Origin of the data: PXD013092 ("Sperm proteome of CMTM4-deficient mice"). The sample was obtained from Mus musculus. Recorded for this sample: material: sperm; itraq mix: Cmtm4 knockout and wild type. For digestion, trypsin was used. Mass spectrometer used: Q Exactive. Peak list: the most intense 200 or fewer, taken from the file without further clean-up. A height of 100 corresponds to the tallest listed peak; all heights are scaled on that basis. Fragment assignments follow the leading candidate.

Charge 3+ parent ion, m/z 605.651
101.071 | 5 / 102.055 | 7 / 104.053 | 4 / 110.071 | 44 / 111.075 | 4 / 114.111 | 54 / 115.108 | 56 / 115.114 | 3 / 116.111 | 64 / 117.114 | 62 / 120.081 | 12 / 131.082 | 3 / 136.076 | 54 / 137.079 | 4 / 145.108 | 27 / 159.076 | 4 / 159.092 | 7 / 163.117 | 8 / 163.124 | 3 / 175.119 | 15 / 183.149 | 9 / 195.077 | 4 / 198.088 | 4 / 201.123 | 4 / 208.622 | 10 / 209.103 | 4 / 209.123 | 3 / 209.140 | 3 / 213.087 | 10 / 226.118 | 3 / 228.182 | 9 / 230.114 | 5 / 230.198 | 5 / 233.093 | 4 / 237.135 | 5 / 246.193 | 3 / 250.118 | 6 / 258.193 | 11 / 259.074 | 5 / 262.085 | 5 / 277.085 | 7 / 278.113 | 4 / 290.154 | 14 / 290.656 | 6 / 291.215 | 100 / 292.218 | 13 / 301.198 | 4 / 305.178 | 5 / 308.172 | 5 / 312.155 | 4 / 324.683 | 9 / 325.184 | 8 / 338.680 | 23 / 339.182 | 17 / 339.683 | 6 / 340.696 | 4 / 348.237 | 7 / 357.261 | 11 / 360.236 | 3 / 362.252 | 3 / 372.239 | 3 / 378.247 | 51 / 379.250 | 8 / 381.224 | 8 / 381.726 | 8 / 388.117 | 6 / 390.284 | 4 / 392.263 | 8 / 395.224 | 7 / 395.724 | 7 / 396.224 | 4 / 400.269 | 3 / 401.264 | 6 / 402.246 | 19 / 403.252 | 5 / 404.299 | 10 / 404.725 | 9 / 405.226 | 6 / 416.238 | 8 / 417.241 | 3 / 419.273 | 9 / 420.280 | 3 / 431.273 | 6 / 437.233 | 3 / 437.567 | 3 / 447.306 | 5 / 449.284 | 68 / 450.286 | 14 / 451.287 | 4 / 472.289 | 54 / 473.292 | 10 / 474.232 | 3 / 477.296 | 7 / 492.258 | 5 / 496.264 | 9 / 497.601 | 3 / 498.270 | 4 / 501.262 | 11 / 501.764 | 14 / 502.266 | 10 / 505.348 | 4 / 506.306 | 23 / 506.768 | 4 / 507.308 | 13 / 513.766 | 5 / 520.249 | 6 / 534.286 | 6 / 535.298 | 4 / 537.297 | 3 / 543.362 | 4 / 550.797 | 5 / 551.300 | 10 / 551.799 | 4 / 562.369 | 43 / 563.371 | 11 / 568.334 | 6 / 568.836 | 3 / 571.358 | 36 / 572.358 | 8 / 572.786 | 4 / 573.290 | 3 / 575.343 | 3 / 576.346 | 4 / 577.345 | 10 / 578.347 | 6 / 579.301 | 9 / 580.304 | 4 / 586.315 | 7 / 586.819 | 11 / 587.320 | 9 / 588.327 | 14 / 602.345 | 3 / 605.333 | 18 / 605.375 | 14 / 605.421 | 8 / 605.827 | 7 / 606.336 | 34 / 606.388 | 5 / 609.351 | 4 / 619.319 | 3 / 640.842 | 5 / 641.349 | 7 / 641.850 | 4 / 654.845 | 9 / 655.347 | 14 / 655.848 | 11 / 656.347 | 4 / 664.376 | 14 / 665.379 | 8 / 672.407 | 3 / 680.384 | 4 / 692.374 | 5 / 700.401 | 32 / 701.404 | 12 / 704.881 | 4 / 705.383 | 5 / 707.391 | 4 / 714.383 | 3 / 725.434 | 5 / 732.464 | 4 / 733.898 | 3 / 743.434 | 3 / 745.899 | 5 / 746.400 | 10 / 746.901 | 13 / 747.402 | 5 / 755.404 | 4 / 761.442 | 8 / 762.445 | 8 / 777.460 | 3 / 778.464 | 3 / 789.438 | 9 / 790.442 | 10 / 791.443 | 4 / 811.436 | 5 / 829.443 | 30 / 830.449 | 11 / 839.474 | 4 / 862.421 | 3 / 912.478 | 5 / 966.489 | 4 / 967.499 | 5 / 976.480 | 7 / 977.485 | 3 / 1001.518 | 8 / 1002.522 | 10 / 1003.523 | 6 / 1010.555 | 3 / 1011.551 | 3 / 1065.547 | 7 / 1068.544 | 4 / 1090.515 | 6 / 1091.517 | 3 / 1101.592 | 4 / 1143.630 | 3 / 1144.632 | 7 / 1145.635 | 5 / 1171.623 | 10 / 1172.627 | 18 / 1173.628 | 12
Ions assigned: y1 +K[iTRAQ4plex] = 291.215; y2 +S = 378.247; y3 +A = 449.284; y4 +L = 562.369; y5 +Y = 725.434; y6 +N = 839.474; b1 +[iTRAQ4plex]-L = 258.193; b2 +V = 357.261; b3 +D = 472.289; b4 +V = 571.358; b5 +E = 700.401; b6 +E = 829.443; b7 +M[Oxidation] = 976.480; b8 +N = 1090.515; y2-H2O = 360.236; y3-H2O = 431.273; b6-H2O = 811.436; b7-CH4SO = 912.478; a1 = 230.198; a4 = 543.362; a5 = 672.407; int(AS-CO) = 131.082; int(AS) = 159.076; int(NY-CO) = 250.118; int(EM[Oxidation]-H2O) = 259.074; int(M[Oxidation]N) = 262.085; int(EM[Oxidation]) = 277.085; int(NY) = 278.113; E immonium = 102.055; M immonium = 104.053; Y immonium = 136.076; tag ion = 145.108; tag reporter = 114.111; tag reporter = 115.108; tag reporter = 115.114; tag reporter = 116.111; tag reporter = 117.114; Y immonium isotope = 137.079; y1 isotope = 292.218; y2 isotope = 379.250; y3 isotope = 450.286; y3 2nd isotope = 451.287; b3 isotope = 473.292; y4 isotope = 563.371; b4 isotope = 572.358; b5 isotope = 701.404; b6 isotope = 830.449; b7 isotope = 977.485; b8 isotope = 1091.517
Best candidate: [iTRAQ4plex]-LVDVEEM[Oxidation]NYLASK[iTRAQ4plex]
Probability correct: 0.99
Not ruled out: none close
Modified residues: an iTRAQ 4-plex tag on the N-terminus, oxidation on M7 and an iTRAQ 4-plex tag on K13; Elemental formula: C74[13C]6H131N17[15N]2O26S; Monoisotopic mass: 1813.9375 Da; Matched intensity: 47%; Neutral mass: 1813.931 Da; Order not fixed by the main ion series: none